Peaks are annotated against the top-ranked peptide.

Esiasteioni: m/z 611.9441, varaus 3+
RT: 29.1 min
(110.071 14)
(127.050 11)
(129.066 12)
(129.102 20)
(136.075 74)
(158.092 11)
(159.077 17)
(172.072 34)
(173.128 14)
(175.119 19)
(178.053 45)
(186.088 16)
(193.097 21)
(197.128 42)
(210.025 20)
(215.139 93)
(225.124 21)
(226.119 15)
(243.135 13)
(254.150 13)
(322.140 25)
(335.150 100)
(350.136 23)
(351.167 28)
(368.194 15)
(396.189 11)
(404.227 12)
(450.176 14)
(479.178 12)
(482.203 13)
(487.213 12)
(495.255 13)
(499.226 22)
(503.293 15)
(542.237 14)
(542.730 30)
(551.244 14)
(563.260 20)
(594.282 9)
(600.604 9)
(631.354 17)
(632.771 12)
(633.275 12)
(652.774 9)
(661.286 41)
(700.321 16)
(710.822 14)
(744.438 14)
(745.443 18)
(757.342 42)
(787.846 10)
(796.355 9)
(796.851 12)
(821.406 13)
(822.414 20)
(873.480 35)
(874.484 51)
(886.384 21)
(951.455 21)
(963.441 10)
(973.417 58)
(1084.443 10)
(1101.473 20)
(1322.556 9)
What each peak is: 175.119 is y1 +R, 335.150 is y2 +C[Carbamidomethyl], 450.176 is y3 +D, 563.260 is y4 +L, 700.321 is y5 +H, 757.342 is y6 +G, 886.384 is y7 +E, 973.417 is y8 +S, 487.213 is y8++, 1101.473 is y9 +Q, 551.244 is y9++, 632.771 is y10++ +Y, 661.286 is y11++ +G, 710.822 is y12++ +V, 796.355 is y14++ +GN, 243.135 is b2 +EI, 158.092 is y1-NH3, 1084.443 is y9-NH3, 542.237 is y9-H2O++, 542.730 is y9-NH3++, 652.774 is y11-NH3++, 787.846 is y14-NH3++, 225.124 is b2-H2O, 396.189 is b4-H2O, 495.255 is b5-H2O, 215.139 is a2, 172.072 is internal GN, 110.071 is Imm-H, 136.075 is Imm-Y, 633.275 is y10++ 13C, 796.851 is y14++ 13C
Call: EIGNVGYQSEGHLDC[Carbamidomethyl]R, firm, 99%
Calculated mass: 1832.8112 Da | Error: -0.4 ppm | Backbone bonds with an ion: 13 of 15 | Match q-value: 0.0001 | Protein's organism: Mus musculus | Precursor neutral mass: 1832.810 Da | Order not shown by the fragments: E1-I2, G3-N4

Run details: This sample is of Mus musculus origin. Experimental condition: material: keratinocytes; genotype: Cre-inducible TurboID-MAP3K1 transgenic. Enzyme used for proteolysis: trypsin. Data were collected with HCD fragmentation on Orbitrap Eclipse.